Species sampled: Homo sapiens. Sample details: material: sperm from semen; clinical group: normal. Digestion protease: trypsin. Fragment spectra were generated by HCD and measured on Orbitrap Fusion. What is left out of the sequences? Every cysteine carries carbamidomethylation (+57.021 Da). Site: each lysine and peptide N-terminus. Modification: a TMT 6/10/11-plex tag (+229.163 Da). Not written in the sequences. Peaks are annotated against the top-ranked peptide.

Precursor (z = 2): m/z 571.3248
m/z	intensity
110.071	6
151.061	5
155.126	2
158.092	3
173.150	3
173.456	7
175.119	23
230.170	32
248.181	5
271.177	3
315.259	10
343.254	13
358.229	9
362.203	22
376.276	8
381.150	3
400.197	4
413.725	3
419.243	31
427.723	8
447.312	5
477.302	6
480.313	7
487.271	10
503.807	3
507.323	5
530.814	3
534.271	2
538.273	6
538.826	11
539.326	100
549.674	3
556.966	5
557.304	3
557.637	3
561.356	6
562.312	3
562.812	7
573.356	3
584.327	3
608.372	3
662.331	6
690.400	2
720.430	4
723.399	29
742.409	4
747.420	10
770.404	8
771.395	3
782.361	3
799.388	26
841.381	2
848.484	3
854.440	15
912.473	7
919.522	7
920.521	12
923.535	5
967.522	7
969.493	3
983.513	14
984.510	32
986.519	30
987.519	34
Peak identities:
110.071 → imm H
158.092 → y1-NH3
175.119 → y1
230.170 → tag ion
271.177 → y2-NH3
315.259 → a1
343.254 → b1
362.203 → b4++
381.150 → internal HQD
400.197 → y6++
419.243 → y3
427.723 → b5++
480.313 → b2
534.271 → y4
562.312 → parent-H2O++
562.812 → parent-NH3++
608.372 → b3
662.331 → y5
723.399 → b4
782.361 → y6-NH3
799.388 → y6
854.440 → b5
967.522 → b6
First choice: IHQDMIR (high, 90%)
Mass error: +6.5 ppm
Cleavages seen: 6 of 6
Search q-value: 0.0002